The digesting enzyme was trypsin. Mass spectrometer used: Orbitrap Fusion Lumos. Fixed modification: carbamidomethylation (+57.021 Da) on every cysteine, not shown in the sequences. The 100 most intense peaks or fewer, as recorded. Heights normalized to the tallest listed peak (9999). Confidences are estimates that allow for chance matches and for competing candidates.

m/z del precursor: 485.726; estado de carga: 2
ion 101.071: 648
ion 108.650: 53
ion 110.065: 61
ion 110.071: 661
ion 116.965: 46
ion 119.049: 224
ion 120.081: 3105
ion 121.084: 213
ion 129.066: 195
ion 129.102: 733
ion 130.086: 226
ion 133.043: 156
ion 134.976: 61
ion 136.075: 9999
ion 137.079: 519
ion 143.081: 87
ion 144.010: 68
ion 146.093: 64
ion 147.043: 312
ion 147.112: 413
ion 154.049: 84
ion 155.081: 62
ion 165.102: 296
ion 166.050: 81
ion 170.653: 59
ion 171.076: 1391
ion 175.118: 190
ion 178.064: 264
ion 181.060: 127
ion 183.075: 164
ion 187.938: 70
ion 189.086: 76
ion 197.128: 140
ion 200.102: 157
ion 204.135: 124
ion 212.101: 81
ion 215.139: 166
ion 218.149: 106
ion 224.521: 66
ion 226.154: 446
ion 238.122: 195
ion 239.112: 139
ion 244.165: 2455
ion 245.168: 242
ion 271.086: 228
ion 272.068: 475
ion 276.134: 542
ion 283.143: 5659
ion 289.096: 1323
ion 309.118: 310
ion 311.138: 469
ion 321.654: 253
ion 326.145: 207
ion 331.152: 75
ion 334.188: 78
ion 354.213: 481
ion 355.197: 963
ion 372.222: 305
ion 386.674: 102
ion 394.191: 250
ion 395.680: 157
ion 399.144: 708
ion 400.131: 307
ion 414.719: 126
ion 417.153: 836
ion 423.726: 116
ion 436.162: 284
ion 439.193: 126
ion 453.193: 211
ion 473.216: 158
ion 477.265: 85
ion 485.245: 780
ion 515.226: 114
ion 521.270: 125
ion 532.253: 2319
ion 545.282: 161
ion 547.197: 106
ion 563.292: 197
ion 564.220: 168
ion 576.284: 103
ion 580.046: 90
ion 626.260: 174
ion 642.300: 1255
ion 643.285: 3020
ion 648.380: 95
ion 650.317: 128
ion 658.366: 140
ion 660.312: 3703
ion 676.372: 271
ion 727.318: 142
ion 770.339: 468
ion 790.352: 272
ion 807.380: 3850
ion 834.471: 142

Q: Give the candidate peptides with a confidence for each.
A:
#1 YFQCQPK (confidence 0.99)

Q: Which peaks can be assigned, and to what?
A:
147.11: y1
244.17: y2
372.22: y3
532.25: y4
660.31: y5
807.38: y6
311.14: b2
439.19: b3
129.10: y1-H2O
130.09: y1-NH3
226.15: y2-H2O
354.21: y3-H2O
355.20: y3-NH3
515.23: y4-NH3
643.29: y5-NH3
790.35: y6-NH3
395.68: y6-NH3^2
283.14: a2
276.13: FQ internal
289.10: QC internal
417.15: QCQ internal
436.16: FQC internal
564.22: FQCQ internal
101.07: imm Q
120.08: imm F
133.04: imm C(cam)
136.08: imm Y
121.08: imm F M+1
137.08: imm Y M+1
245.17: y2 M+1

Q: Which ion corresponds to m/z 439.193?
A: It is b3 at m/z 439.193: the first 3 residues (YFQ), charge 1+.

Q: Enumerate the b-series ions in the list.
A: b2 and b3.

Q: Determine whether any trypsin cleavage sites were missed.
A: None were missed.

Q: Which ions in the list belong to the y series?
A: y1, y2, y3, y4, y5 and y6.